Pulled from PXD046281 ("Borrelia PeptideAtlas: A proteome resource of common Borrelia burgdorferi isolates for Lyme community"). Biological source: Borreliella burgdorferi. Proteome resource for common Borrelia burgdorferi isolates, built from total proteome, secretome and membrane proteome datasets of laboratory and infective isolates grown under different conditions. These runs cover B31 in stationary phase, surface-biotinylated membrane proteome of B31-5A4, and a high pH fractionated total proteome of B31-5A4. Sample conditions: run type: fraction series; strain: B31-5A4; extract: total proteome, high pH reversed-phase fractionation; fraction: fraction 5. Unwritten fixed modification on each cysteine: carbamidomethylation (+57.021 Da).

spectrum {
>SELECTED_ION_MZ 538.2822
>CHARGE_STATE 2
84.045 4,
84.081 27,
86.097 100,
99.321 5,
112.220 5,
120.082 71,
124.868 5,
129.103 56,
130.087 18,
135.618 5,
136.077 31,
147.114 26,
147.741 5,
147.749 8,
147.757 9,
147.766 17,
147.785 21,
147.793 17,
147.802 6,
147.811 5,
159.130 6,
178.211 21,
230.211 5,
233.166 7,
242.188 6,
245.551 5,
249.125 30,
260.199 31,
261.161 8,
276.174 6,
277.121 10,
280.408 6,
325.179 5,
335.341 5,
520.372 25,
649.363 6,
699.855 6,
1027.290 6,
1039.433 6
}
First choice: KIILT[Phospho]S[Phospho]LK
Estimated confidence: 0.99
Share of listed intensity explained: 42%
Observed mass: 1074.550 Da
Fragment assignments: 84.081 is immonium K-NH3 | 86.097 is immonium L/I | 129.103 is y1-H2O | 130.087 is y1-NH3 | 147.114 is y1 | 242.188 is b2 | 260.199 is y2 | 649.363 is b5